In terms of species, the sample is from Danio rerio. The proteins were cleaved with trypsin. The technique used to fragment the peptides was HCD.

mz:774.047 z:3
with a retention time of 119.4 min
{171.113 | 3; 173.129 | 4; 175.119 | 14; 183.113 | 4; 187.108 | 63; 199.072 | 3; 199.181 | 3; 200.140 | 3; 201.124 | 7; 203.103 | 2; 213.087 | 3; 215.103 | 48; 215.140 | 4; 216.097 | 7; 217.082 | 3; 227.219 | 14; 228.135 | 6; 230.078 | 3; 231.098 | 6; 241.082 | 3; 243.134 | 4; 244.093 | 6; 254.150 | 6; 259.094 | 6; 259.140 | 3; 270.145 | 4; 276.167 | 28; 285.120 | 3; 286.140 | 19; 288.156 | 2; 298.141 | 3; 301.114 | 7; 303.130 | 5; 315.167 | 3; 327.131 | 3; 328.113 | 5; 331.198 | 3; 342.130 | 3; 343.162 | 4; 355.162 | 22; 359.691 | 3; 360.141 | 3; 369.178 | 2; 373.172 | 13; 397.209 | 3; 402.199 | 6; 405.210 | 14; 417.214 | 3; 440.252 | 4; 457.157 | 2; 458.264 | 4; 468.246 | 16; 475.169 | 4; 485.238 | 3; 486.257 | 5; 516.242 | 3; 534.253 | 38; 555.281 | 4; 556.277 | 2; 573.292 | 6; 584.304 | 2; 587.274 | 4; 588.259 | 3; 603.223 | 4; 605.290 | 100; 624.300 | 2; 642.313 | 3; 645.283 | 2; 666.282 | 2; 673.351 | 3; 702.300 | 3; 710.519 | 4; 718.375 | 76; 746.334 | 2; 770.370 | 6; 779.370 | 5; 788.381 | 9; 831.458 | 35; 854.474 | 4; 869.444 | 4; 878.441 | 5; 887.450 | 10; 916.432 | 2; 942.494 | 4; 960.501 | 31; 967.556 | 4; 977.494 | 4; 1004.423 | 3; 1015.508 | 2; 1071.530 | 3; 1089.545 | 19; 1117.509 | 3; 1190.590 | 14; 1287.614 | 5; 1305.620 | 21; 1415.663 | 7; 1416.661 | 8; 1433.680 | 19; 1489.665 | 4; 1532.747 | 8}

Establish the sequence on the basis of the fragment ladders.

Precursor neutral mass is 2319.119 Da (m/z 774.047, charge state 3+).

The y ions, taken from the C-terminus, build up from water plus a proton (19.018):
y1 175.119: +156.101 = R
y2 276.167: +101.048 = T
y3 405.210: +129.043 = E
y4 534.253: +129.043 = E
y5 605.290: +71.037 = A
y6 718.375: +113.085 = L/I
y7 831.458: +113.083 = L/I
y8 960.501: +129.043 = E
y9 1089.545: +129.044 = possibly E
y10 1190.590: +101.045 = T
y11 1305.620: +115.030 = D
y12 1433.680: +128.060 = Q
y13 1532.747: +99.067 = V
Intact peptide (MH+) less the final y ion: 787.38 = an unassigned stretch

Reading from the N-terminal end, the b series starts at a proton (1.007):
b2 215.103: +214.096 = a gap, perhaps D + V
b3 286.140: +71.037 = A
b4 373.172: +87.032 = S
b5 486.257: +113.085 = L/I
b6 573.292: +87.035 = S
b8 788.381: +215.089 = a gap, perhaps N + T, or Q + S
b9 887.450: +99.069 = V
b10 1015.508: +128.058 = Q
b? 1489.665: +474.157 = an unassigned stretch

Together the steps give [214.096 Da]ASLS[215.089 Da]VQDT[129.044 Da]ELLAEETR, with each open stretch written as its mass. Any L could be I.

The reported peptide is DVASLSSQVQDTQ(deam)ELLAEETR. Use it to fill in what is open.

- DV: calculated 214.095, observed 214.096
- SQ: calculated 215.091, observed 215.089
- Q(deam): calculated 129.043, observed 129.044
Whole peptide: calculated 2319.108 Da, measured 2319.119.

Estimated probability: 99%
Assignments: 175.12 is y(1); 276.17 is y(2); 405.21 is y(3); 534.25 is y(4); 605.29 is y(5); 718.38 is y(6); 359.69 is y(6)^2; 831.46 is y(7); 960.50 is y(8); 1089.55 is y(9); 1190.59 is y(10); 1305.62 is y(11); 1433.68 is y(12); 1532.75 is y(13); 215.10 is b(2); 286.14 is b(3); 373.17 is b(4); 486.26 is b(5); 573.29 is b(6); 788.38 is b(8); 887.45 is b(9); 1015.51 is b(10); 1489.67 is b(14); 259.14 is y(2)-NH3; 516.24 is y(4)-H2O; 587.27 is y(5)-H2O; 588.26 is y(5)-NH3; 942.49 is y(8)-H2O; 1071.53 is y(9)-H2O; 1287.61 is y(11)-H2O; 1415.66 is y(12)-H2O; 1416.66 is y(12)-NH3; 355.16 is b(4)-H2O; 468.25 is b(5)-H2O; 555.28 is b(6)-H2O; 642.31 is b(7)-H2O; 770.37 is b(8)-H2O; 869.44 is b(9)-H2O; 187.11 is a(2); 458.26 is a(5); 171.11 is int. VA; 173.13 is int. SL-CO; 183.11 is int. SL-H2O; 199.07 is int. DT-H2O; 200.14 is int. QV-CO; 201.12 is int. SL; 203.10 is int. TQ(deam)-CO; 213.09 is int. TQ(deam)-H2O; 215.14 is int. EL-CO; 216.10 is int. SQ; 217.08 is int. DT; 228.14 is int. QV; 231.10 is int. TQ(deam); 241.08 is int. Q(deam)E-H2O; 243.13 is int. EL; 244.09 is int. QD; 259.09 is int. Q(deam)E; 270.15 is int. SLS-H2O; 285.12 is int. SSQ-H2O; 288.16 is int. SLS; 303.13 is int. SSQ; 315.17 is int. SQV; 342.13 is int. TQ(deam)E-H2O; 343.16 is int. VQD; 360.14 is int. TQ(deam)E; 402.20 is int. SSQV; 475.17 is int. DTQ(deam)E